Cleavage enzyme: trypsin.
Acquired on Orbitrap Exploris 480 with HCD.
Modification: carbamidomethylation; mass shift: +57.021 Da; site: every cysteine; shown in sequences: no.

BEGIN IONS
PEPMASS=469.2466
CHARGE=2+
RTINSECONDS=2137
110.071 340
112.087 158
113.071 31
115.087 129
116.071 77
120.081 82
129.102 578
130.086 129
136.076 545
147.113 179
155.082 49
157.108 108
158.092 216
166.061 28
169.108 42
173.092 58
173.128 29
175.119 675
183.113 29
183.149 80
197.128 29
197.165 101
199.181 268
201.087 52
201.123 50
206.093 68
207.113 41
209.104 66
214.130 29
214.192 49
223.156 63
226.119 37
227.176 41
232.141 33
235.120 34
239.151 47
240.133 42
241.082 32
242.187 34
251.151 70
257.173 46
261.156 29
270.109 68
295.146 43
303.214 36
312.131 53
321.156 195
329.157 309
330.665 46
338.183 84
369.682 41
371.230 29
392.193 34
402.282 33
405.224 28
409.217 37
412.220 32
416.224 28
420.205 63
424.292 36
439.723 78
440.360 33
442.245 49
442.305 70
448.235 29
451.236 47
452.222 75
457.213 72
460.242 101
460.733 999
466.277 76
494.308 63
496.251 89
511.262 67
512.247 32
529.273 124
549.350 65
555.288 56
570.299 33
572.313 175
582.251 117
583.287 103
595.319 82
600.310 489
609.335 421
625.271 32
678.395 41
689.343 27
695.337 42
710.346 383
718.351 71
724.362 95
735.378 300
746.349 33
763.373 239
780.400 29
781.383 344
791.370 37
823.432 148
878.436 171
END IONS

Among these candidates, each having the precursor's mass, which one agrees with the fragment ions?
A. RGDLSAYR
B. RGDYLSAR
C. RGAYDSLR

A = RGDLSAYR. Looking at matched b and y ions, we get 13 for A, 7 for B and 6 for C.

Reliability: 0.99
Annotation:
- 460.733: prec-NH3++
- 175.119: y1
- 136.076: immonium Y
- 600.310: b6
- 609.335: y5
- 781.383: y7
- 329.157: b3
- 735.378: a7
- 763.373: b7
- 158.092: y1-NH3
- 321.156: y2-NH3
- 572.313: a6
- 112.087: immonium R-NH3
- 529.273: b5
- 157.108: y1-H2O
- 583.287: b6-NH3
- 460.242: prec-H2O++
- 724.362: y6
- 496.251: y4
- 338.183: y2
- 511.262: b5-H2O
- 312.131: b3-NH3
- 201.123: int LS
- 442.245: b4
- 409.217: y3
- 392.193: y3-NH3
- 746.349: b7-NH3
- 512.247: b5-NH3
- 173.128: int LS-CO
- 214.130: b2
- 183.113: int LS-H2O